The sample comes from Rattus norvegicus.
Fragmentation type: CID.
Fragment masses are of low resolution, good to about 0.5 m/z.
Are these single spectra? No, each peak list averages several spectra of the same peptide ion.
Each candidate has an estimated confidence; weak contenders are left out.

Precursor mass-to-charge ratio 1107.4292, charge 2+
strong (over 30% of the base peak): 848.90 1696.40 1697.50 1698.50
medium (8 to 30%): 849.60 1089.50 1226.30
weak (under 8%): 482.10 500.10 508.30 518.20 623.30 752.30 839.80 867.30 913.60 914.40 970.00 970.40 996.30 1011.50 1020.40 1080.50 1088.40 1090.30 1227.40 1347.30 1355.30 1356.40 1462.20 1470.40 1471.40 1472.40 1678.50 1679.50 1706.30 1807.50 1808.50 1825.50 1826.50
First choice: SSTLEPEDEDDEDEDTMTR
Confidence in the match: 99%
PTMs: none | Bond coverage: 11 of 18
Peak annotations: b5-H2O 500.10; y4 508.30; b5 518.20; y5 623.30; y6 752.30; y14-H2O²⁺ 839.80; y14²⁺ 848.90; y7 867.30; b9-H2O 970.40; y8 996.30; y17²⁺ 1020.40; y10 1226.30; y10 isotope 1227.40; b12 1347.30; y11 1355.30; y11 isotope 1356.40; y12 1470.40; y12 isotope 1471.40; y14 1696.40; y14 isotope 1697.50; y15 1825.50; y15 isotope 1826.50